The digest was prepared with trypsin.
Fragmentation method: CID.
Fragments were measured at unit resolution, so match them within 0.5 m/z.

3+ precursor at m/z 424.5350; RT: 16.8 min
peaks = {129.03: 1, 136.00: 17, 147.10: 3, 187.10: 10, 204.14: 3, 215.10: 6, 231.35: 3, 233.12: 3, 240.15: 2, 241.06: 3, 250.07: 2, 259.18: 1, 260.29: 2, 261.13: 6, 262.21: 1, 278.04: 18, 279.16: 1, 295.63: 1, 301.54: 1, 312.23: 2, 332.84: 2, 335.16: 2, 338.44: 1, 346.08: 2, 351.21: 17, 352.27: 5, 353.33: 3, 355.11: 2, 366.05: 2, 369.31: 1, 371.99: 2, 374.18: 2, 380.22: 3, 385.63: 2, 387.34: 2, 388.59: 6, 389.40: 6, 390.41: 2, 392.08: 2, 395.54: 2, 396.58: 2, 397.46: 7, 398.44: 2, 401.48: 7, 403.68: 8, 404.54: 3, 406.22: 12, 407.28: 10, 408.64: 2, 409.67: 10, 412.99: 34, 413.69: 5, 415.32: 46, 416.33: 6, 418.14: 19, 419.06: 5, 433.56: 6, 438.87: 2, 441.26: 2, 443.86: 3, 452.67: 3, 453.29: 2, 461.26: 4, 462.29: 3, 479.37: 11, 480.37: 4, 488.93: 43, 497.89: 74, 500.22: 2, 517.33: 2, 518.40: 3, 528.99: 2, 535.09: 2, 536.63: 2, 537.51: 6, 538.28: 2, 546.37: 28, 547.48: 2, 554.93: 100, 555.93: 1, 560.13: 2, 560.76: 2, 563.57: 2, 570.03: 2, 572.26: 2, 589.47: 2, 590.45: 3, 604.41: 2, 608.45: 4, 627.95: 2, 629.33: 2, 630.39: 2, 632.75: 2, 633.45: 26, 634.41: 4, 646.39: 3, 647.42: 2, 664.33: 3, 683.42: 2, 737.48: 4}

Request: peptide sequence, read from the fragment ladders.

Taking the precursor at m/z 424.5350 with its charge of 3+, we get a neutral mass of 1270.583 Da.

From a start of water plus a proton (19.018), the y ions read from the C-terminal end:
y1 147.10: +128.08 = K/Q
y2 204.14: +57.04 = G
y3 351.21: +147.07 = F
y4 479.37: +128.16 = K/Q
y5 608.45: +129.08 = E
y6 737.48: +129.03 = E
Beyond the last y ion, up to the whole peptide (MH+): 534.11 = a stretch that the mass alone does not identify

Reading the b ions from the N-terminus, with a proton (1.007) as the start:
b2 278.04: +277.03 = a gap that may be N + Y (this step gives no order)
b 664.33: +386.29 = a stretch that the mass alone does not identify

Between the cleavages of b 278.04 and y 737.48, by the precursor mass: 257.08 = a gap that may be A + W, or C(+57.02) + P, or E + K/Q, or R + T (this step gives no order)

That gives [277.03 Da][257.08 Da]EE(K/Q)FG(K/Q); these steps do not settle the rest.

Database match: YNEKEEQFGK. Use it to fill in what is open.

The gap of 277.03 is YN, calculated 277.106.
The gap of 257.08 is EK, calculated 257.138.
Its calculated mass is 1270.583 Da, and the precursor gives 1270.583.

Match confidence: 0.99
Labelled peaks: 147.10 y1; 204.14 y2; 351.21 y3; 479.37 y4; 608.45 y5; 737.48 y6; 497.89 y8++; 554.93 y9++; 278.04 b2; 664.33 b5; 187.10 y2-NH3; 488.93 y8-H2O++; 136.00 Imm-Y; 352.27 y3 iso1; 480.37 y4 iso1